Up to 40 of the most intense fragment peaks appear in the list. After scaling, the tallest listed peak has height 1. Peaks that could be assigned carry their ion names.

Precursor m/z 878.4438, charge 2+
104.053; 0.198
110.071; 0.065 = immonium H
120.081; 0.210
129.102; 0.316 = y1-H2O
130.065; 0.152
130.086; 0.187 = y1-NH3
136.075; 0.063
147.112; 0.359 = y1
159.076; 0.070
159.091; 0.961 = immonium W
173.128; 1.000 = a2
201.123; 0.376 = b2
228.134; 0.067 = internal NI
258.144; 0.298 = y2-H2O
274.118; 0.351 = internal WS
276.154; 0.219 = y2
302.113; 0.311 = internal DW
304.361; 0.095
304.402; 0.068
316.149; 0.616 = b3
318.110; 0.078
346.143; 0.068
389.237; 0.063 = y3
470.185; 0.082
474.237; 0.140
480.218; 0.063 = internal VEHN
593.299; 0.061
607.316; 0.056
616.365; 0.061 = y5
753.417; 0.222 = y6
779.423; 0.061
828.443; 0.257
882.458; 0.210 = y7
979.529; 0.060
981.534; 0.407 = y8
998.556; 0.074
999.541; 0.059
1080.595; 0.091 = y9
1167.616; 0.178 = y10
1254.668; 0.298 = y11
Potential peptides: {"SIDWSSVVEHNIIEK": "high, 99%"}
Chemical formula: C78H122N20O26
Monoisotopic mass: 1754.8839 Da
Explained intensity: 78%
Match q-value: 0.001
Order taken from the database: S1-I2, N11-I12

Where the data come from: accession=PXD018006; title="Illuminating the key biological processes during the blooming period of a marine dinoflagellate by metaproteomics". The sample analysed here came from Prorocentrum donghaiense. Recorded for this sample: material: cells (field phytoplankton); setting: coastal sea, dinoflagellate bloom area; extract: tryptic peptides, high-pH reversed-phase fraction. For digestion, trypsin was used. Mass spectrometer Q Exactive HF, fragmentation HCD.